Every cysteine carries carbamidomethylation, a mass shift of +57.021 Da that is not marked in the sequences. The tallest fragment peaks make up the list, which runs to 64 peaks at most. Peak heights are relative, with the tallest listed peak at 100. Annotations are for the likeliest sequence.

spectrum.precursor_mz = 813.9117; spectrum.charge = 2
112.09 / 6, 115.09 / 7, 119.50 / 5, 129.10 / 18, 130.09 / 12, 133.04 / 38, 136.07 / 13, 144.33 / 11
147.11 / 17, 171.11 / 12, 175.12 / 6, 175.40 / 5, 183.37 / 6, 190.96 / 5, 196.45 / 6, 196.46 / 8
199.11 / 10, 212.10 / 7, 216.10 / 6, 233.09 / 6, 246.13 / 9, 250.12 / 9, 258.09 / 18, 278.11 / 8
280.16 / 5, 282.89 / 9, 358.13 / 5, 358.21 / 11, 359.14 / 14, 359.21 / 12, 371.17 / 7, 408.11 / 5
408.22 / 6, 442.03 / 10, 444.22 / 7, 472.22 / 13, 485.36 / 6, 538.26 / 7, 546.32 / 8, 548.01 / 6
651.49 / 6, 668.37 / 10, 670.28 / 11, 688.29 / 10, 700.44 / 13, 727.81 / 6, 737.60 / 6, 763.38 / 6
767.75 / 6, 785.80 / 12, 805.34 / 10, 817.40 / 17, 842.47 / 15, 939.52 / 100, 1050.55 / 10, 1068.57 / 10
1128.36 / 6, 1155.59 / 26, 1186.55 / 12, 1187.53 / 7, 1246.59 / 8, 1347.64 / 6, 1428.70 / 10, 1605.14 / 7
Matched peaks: 147.11 y1 +K; 546.32 y5; 842.47 y8 +PAQ; 939.52 y9 +P; 1068.57 y10 +E; 1155.59 y11 +S; 1428.70 y13 +CL; 763.38 y14^2+ +P; 199.11 b2 +TP; 359.14 b3 +C; 472.22 b4 +L; 688.29 b6 +SE; 129.10 y1-18; 130.09 y1-17; 1050.55 y10-18; 670.28 b6-18; 171.11 a2; 444.22 a4; 258.09 internal PC; 371.17 internal PCL; 133.04 C(cam) immonium
Peptide call: TPCLSEPPAQGQLTK (firm)
Modifications: only the fixed ones; Calculated monoisotopic mass: 1625.8083 Da; Intensity explained: 52%; Bonds covered: 9 of 14; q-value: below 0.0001; From protein: Uncharacterized LOC115592155 (LOC115592155, A0A671VDG3); Taxon: Sparus aurata; Order not fixed by the main ion series: P8-Q10, G11-T14

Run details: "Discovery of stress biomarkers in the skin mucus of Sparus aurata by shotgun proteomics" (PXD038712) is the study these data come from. Sample species: Sparus aurata. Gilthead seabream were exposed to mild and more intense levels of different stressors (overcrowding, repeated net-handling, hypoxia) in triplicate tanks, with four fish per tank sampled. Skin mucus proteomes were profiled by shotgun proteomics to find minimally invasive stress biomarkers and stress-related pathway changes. Sample details: material: skin mucus; treatment: hypoxia. Proteins were digested with trypsin. Data were collected on Q Exactive.